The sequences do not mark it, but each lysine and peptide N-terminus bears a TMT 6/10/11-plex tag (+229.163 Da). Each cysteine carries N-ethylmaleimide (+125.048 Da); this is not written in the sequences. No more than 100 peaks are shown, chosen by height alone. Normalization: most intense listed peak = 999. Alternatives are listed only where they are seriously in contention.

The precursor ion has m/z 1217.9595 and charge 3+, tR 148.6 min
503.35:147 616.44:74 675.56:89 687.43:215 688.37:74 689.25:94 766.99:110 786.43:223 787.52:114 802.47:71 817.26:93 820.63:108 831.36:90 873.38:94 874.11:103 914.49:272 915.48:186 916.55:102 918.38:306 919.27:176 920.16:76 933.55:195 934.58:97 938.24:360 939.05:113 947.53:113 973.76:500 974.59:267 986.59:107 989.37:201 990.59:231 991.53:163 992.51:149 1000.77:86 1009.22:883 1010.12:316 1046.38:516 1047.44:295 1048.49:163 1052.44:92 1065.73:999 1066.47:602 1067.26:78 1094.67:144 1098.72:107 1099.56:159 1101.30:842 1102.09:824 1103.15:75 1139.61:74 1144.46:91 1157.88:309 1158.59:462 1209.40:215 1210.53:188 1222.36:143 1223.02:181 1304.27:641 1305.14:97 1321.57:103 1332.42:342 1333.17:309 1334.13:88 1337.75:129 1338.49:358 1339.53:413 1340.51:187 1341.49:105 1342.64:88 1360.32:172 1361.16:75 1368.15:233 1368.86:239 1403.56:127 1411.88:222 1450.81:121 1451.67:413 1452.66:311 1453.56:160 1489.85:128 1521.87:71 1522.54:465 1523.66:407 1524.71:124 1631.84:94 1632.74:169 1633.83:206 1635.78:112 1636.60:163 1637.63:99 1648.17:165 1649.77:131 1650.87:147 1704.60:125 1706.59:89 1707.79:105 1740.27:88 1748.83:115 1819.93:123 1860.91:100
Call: VLGAHILGPGAGEMVNEAALALEYGASCEDIAR (prob. 99%)
PTMs: only the fixed ones
Precursor error: +8.0 ppm
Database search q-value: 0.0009
From protein: Dihydrolipoyl dehydrogenase, mitochondrial (Dld, O08749)
Peak labels: 766.99 = b14++, 802.47 = b6-H2O, 831.36 = y6, 873.38 = b16++, 918.38 = y7, 919.27 = y7 13C, 933.55 = b7, 934.58 = b7 13C, 938.24 = b17++, 973.76 = b18++, 989.37 = y8, 990.59 = b8, 991.53 = b8 13C, 1009.22 = b19++, 1046.38 = y9, 1047.44 = y9 13C, 1065.73 = b20++, 1101.30 = b21++, 1157.88 = b22++, 1209.40 = y10, 1210.53 = y10 13C, 1222.36 = b23++, 1332.42 = b25++, 1338.49 = y11, 1360.32 = y26++, 1368.15 = b26++, 1451.67 = y12, 1452.66 = y12 13C, 1522.54 = y13, 1523.66 = y13 13C, 1631.84 = b15, 1635.78 = y14

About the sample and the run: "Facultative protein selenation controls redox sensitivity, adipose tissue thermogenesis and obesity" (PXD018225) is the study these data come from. The specimen is from Mus musculus. Protein digestion was performed with trypsin. For these measurements the instrument was LTQ Orbitrap Velos and fragmentation was done by CID. Fragments were measured at unit resolution, so match them within 0.5 m/z.